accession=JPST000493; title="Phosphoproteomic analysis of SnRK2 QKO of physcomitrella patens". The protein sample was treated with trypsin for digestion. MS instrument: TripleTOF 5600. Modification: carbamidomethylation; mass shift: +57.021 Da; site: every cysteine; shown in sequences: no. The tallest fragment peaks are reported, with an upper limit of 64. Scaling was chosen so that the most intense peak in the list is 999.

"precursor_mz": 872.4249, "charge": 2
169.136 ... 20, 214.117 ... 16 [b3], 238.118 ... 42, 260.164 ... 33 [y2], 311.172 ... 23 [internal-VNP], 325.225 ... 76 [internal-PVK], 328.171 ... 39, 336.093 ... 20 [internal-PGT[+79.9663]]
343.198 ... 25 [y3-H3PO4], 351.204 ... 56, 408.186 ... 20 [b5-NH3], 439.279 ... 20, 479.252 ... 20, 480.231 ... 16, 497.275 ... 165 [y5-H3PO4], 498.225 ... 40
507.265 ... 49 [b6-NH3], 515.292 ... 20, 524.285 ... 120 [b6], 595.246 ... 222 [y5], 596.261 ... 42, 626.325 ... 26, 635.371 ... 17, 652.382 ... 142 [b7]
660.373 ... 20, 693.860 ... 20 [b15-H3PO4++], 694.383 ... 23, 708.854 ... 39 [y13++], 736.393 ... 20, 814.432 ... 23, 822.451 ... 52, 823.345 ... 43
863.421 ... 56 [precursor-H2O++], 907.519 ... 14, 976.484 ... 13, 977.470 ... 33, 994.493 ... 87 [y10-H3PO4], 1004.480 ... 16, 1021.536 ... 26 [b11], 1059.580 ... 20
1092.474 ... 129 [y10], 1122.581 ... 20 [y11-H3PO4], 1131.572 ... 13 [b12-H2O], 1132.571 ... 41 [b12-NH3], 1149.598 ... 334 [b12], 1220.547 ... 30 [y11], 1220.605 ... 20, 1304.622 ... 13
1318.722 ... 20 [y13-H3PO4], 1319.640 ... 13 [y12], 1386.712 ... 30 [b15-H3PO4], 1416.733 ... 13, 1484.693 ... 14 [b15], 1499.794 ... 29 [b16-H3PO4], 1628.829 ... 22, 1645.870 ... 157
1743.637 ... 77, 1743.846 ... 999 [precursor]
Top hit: GGVNPVKPGTNQPGT[+79.9663]LQ (99%)
Mods: phosphorylation on T15
Formula: C71H119N22O27P
Theoretical neutral mass: 1742.8353 Da
Precursor mass error: -0.0 ppm
Explained intensity: 75%
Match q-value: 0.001
Observed mass: 1742.835 Da
Cleavage: one end was not made by the enzyme